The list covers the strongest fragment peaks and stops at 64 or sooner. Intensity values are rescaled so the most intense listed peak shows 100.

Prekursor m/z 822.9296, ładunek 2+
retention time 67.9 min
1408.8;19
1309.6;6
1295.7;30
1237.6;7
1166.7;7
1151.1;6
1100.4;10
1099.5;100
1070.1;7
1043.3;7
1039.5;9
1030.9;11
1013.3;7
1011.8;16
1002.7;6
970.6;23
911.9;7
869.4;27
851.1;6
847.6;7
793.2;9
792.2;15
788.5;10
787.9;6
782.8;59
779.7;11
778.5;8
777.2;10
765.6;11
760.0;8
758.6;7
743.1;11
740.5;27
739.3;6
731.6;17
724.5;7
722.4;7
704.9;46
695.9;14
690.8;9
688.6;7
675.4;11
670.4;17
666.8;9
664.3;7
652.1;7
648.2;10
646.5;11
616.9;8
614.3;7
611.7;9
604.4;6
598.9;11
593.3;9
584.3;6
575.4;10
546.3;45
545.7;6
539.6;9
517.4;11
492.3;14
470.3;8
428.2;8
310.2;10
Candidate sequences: {"LETYYKATEPVIAF": "confident, 99%"}
Precursor mass error: -0.0 ppm | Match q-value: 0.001 | Neutral mass: 1643.845 Da | Cleavage: one end was not made by the enzyme | Residues the ladder does not order: L1-Y5
Fragment annotation:
546.3: y5
675.4: y6 +E
847.6: y8 +AT
670.4: b5
869.4: b7 +KA
970.6: b8 +T
1099.5: b9 +E
598.9: b10++ +P
1295.7: b11 +V
1408.8: b12 +I
704.9: b12++
740.5: b13++ +A
1100.4: b9 13C

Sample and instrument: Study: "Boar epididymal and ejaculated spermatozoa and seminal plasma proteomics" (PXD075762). Species of origin: Sus scrofa domesticus. Conditions of this sample: strain: Pietrain; material: epididymal spermatozoa; health: mature fertile; fraction: gel band 14; extract: SDS extraction, SDS-PAGE in-gel tryptic digest. Digestion enzyme: trypsin. Spectra from LTQ Orbitrap Velos, fragmentation method CID. Fragments were measured at unit resolution, so match them within 0.5 m/z.